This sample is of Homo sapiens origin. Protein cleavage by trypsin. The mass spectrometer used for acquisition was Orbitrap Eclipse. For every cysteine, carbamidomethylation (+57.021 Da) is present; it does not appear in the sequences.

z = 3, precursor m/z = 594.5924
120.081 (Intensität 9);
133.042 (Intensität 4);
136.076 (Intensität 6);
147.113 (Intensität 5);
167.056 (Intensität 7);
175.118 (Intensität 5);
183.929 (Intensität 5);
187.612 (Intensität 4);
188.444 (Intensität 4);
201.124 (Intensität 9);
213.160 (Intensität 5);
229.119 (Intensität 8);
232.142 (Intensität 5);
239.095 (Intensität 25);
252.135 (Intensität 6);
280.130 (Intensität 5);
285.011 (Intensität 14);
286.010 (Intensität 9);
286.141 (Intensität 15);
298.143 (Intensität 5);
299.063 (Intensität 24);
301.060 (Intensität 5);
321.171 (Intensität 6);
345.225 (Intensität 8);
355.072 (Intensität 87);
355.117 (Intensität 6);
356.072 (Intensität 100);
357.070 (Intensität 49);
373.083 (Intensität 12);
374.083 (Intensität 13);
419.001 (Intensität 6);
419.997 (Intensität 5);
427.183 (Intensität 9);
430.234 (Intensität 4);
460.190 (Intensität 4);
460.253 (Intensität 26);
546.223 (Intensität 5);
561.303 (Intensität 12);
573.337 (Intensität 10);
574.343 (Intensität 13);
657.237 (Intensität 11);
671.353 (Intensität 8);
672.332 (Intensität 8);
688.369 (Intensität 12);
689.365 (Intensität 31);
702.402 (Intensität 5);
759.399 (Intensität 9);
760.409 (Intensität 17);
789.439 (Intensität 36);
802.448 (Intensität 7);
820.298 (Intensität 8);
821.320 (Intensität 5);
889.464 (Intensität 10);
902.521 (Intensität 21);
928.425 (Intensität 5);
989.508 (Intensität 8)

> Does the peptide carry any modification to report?
Modifications to report: none.

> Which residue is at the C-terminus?
R = arginine.

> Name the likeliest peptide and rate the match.
DPEEADYCIQTLDGR
Conf.: 98%

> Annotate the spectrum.
imm. C(cam) (133.042); imm. Y (136.076); y1 (175.118); y2 (232.142); y4 (460.253); y5 (561.303); b6 (657.237); y6-18 (671.353); y6-17 (672.332); y6 (689.365); y7 (802.448); b7 (820.298)
Another precursor seems to contribute: ADVLSEEAILK/2 at m/z 594.33, with y1 (147.113); b3 (286.141); y6 (702.402); y7 (789.439); y8 (902.521)